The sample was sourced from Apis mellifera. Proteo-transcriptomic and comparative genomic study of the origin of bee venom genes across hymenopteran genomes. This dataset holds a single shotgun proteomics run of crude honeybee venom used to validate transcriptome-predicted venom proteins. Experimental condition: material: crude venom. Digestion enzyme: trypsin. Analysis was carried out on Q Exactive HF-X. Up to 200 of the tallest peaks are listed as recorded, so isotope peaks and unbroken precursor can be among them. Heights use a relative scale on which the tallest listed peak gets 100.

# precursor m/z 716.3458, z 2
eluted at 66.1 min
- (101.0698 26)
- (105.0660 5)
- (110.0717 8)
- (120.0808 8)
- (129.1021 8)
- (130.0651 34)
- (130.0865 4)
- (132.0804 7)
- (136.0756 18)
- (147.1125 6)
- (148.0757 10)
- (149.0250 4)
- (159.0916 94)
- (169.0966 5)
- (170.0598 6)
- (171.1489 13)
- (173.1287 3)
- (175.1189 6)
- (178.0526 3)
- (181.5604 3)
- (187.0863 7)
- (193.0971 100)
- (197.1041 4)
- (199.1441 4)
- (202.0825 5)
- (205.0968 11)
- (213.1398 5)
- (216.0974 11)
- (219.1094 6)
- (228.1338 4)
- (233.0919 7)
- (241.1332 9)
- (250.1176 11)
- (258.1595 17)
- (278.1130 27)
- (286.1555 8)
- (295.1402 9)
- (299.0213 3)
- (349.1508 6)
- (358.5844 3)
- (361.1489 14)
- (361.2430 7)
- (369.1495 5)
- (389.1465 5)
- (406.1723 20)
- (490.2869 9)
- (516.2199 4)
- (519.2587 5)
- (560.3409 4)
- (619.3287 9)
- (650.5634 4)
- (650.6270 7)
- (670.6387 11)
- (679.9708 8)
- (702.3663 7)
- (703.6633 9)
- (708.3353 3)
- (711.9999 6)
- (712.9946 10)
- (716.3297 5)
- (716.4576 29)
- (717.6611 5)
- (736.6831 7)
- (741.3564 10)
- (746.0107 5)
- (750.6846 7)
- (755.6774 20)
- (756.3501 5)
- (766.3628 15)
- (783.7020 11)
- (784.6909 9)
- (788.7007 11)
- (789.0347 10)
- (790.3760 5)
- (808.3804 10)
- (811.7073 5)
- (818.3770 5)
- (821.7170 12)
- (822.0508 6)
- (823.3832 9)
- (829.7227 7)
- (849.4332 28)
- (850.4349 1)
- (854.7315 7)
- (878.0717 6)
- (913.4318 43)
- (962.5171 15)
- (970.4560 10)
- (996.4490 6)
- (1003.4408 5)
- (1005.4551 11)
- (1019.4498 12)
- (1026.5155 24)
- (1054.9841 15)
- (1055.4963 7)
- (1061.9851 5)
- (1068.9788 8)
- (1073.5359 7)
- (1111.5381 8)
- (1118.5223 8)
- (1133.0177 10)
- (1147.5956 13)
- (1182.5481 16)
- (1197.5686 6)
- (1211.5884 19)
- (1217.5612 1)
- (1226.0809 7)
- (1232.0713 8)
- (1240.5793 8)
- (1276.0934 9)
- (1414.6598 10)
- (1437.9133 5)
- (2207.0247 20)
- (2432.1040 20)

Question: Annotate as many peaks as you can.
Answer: 147.1125 y1 | 361.2430 y3 | 490.2869 y4 | 619.3287 y5 | 766.3628 y6 | 913.4318 y7 | 1026.5155 y8 | 1211.5884 y10 | 278.1130 b2 | 406.1723 b3 | 519.2587 b4 | 129.1021 y1-H2O | 130.0865 y1-NH3 | 702.3663 y6-CH4SO | 849.4332 y7-CH4SO | 962.5171 y8-CH4SO | 1147.5956 y10-CH4SO | 389.1465 b3-NH3 | 193.0971 a1 | 250.1176 a2 | 101.0698 immonium Q | 120.0808 immonium F | 136.0756 immonium Y | 850.4349 y7-CH4SO M+1

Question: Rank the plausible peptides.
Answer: (+57.02)-YGQLFM(+15.99)EETLK
Posterior probability: 85%